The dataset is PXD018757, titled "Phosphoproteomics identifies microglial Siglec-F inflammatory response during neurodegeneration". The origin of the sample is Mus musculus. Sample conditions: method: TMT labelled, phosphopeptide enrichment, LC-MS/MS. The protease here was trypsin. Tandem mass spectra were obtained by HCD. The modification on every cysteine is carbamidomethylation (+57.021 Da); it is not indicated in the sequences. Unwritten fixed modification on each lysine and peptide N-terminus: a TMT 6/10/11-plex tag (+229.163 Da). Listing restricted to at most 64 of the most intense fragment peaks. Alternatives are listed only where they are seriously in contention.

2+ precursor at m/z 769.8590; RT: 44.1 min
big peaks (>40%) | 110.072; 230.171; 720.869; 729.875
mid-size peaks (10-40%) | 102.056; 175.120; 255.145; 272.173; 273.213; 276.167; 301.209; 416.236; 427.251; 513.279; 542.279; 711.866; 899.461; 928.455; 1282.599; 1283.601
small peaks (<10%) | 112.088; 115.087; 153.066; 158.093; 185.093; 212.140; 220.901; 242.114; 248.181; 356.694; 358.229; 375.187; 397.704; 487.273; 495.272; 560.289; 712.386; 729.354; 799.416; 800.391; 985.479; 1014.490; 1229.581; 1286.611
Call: AGS[Phospho]DVASEGPSPR
Reliability: confident
Modified residues: phosphorylation on S3
Calculated monoisotopic mass: 1537.6977 Da
Explained intensity: 61%
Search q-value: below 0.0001
Source protein: Transmembrane protein 229A (Tmem229a, B9EJI9)
Residues: 2-14
Species: Mus musculus
Marked peaks: imm(E) (102.056) | imm(R-17) (112.088) | y1-17 (158.093) | y1 (175.120) | int. PS (185.093) | whole tag (230.171) | int. GPS (242.114) | y2-17 (255.145) | y2 (272.173) | a1 (273.213) | b1 (301.209) | b2 (358.229) | b3-98 (427.251) | y5-18 (495.272) | y5 (513.279) | b4-98 (542.279) | b6-98 (712.386) | precursor-98^2 (720.869) | y7 (729.354) | b7-98 (799.416) | y8 (800.391) | y9 (899.461) | b8-98 (928.455) | b9-98 (985.479) | y10 (1014.490)